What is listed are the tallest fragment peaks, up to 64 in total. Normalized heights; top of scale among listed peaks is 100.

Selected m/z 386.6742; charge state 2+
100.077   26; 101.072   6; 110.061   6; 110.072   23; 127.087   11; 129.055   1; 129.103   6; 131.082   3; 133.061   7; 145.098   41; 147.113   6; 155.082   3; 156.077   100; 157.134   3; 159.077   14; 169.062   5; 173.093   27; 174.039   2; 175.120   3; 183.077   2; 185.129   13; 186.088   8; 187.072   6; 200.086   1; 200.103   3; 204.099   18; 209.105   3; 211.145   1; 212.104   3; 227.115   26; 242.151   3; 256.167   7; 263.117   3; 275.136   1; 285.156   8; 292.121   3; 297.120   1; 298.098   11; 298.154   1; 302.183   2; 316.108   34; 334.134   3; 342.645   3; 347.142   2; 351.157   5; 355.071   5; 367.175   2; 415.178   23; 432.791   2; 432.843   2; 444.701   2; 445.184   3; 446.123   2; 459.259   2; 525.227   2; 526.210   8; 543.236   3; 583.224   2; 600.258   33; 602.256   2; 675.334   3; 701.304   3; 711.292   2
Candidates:
* ATGQVC[Carbamidomethyl]H (0.99)
Modifications: carbamidomethylation on C6 | Molecular formula: C30H49N11O11S | Theoretical neutral mass: 771.3334 Da | Mass error: +0.6 ppm | Backbone bonds with an ion: 6 of 6 | From protein: Epidermal growth factor receptor (EGFR, P00533) | Observed mass: 771.334 Da | Residues the ladder does not order: none
Fragment matches: y1 = 156.077; y2 = 316.108; y3 = 415.178; y4 = 543.236; y5 = 600.258; y6 = 701.304; y6^2 = 351.157; b2 = 173.093; y2-H2O = 298.098; y4-H2O = 525.227; y4-NH3 = 526.210; y5-NH3^2 = 292.121; y6-NH3^2 = 342.645; b2-H2O = 155.082; b3-H2O = 212.104; a2 = 145.098; int. TG-CO = 131.082; int. TG = 159.077; int. GQ = 186.088; int. GQV = 285.156; Imm-Q = 101.072; Imm-H = 110.072

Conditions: The sample is from Homo sapiens. Sample details: extract: multidrug inhibitor bead kinase enrichment; method: 2 m monolithic silica-C18 column, Q Exactive. Method used for fragmentation: HCD.